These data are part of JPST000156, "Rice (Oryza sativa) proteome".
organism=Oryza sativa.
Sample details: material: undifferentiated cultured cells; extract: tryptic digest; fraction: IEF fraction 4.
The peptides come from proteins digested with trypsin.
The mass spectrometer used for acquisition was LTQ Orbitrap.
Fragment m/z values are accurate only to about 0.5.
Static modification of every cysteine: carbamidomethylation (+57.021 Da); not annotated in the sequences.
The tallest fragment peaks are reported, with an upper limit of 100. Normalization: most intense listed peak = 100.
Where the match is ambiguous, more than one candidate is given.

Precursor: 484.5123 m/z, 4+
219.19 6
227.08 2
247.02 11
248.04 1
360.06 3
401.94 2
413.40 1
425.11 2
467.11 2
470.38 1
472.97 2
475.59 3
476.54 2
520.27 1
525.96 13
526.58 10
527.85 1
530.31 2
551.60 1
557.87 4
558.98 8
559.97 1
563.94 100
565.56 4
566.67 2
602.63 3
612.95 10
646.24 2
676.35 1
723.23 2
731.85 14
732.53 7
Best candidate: VFLIGDSSGGNLVHHVGAR (99%)
Calculated mass: 1934.0122 Da; Precursor mass error: +4.1 ppm; Backbone bonds with an ion: 5 of 18; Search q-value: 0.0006; Order not fixed by the main ion series: G5-S8, G9-R19
Matched peaks:
a2: 219.19
b2: 247.02
b3: 360.06
y16^3: 525.96
y11^2: 558.98
b17^3 or y17^3: 563.94
y18^3: 612.95
y15^2: 731.85